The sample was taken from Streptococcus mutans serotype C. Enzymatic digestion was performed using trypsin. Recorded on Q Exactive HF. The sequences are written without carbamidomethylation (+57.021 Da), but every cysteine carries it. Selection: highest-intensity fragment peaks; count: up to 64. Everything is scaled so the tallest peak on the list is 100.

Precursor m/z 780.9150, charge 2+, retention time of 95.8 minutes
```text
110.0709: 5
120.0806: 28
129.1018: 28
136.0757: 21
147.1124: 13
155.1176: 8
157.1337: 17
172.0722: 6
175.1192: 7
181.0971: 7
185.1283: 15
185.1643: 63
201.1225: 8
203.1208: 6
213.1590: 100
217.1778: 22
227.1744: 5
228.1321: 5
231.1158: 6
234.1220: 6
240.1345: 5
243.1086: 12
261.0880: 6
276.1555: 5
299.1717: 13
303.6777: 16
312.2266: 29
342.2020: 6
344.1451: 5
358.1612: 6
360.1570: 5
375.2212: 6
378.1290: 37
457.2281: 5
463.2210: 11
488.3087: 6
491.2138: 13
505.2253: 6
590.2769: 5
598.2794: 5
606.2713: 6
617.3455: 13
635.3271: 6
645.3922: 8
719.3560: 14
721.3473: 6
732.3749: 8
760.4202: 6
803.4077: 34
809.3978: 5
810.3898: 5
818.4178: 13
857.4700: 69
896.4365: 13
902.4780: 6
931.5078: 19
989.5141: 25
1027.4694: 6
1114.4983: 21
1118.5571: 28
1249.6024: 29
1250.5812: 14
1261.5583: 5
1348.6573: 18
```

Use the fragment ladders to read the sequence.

The precursor at m/z 780.9150 with charge 2+ has a neutral mass of 1559.815 Da.

The y-ion series, read from the C-terminus, with a start of 19.018 (water plus a proton):
y1 147.1124: +128.0946 = K
y2 276.1555: +129.0431 = E
y3 375.2212: +99.0657 = V
y4 488.3087: +113.0875 = L/I
y5 617.3455: +129.0368 = E
y6 732.3749: +115.0294 = D
y7 803.4077: +71.0328 = A
y8 902.4780: +99.0703 = V
y9 989.5141: +87.0361 = S
y10 1118.5571: +129.0430 = E
y11 1249.6024: +131.0453 = M
y12 1348.6573: +99.0549 = V
From the final y ion to the full peptide (MH+): 212.17 = a gap, perhaps L/I + V

b ions, from the N-terminus, starting at a proton (1.007):
b2 213.1590: +212.1517 = a gap, perhaps L/I + V
b3 312.2266: +99.0676 = V

That gives [212.1517 Da]VMESVADELVEK; these steps do not settle the rest. I and L are not distinguished.

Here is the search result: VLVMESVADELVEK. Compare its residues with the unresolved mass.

The gap of 212.1517 is VL, calculated 212.152.
Its calculated mass is 1559.812 Da, and the precursor gives 1559.815.

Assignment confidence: 99%
Identified fragments: {"y1-18": 129.1018, "y1": 147.1124, "a2": 185.1643, "internal VM-28": 203.1208, "b2": 213.1590, "internal VM": 231.1158, "internal ME": 261.0880, "y2": 276.1555, "b3": 312.2266, "internal ELV": 342.2020, "internal DEL": 358.1612, "internal VME": 360.1570, "y3": 375.2212, "internal DELV": 457.2281, "y4": 488.3087, "y5": 617.3455, "y6": 732.3749, "y7": 803.4077, "y8": 902.4780, "y9": 989.5141, "y10": 1118.5571, "y11": 1249.6024, "y12": 1348.6573}